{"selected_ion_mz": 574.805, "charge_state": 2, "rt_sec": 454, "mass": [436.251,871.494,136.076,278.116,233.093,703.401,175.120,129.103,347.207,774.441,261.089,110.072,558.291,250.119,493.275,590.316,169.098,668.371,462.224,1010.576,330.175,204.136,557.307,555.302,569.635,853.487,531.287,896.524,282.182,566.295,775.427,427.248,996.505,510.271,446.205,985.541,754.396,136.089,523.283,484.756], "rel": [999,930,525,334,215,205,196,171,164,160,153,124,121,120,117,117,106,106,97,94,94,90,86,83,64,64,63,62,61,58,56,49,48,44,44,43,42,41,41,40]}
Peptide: YNPALKEEGK (prob. 0.99)
Molecular formula: C51H81N13O17
Monoisotopic mass: 1147.5873 Da
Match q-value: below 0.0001
Species: Acididesulfobacillus acetoxydans
Order not shown by the fragments: G9-K10
Annotated peaks: {"y2": 204.136, "y4": 462.224, "y5": 590.316, "y6": 703.401, "y7": 774.441, "y8": 871.494, "y8^2+": 436.251, "y9": 985.541, "y9^2+": 493.275, "b2": 278.116, "b4": 446.205, "y1-H2O": 129.103, "y8-H2O": 853.487, "y8-H2O^2+": 427.248, "y9-NH3^2+": 484.756, "b2-NH3": 261.089, "a2": 250.119, "parent-NH3^2+": 566.295, "internal PA": 169.098, "internal PAL": 282.182, "internal PALKEE": 668.371, "imm(Y)": 136.076}

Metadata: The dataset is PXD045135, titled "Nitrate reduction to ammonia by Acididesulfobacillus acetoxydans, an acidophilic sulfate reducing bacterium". Sample source (organism): Acididesulfobacillus acetoxydans. Experimental condition: strain: DSM 29876; material: cells; medium: anoxic basal medium with glycerol and yeast extract; time: mid-exponential phase; treatment: sulfate as electron acceptor (20 mM sulfate). The peptides come from proteins digested with trypsin. Instrument = Orbitrap Exploris 480; fragmentation = HCD.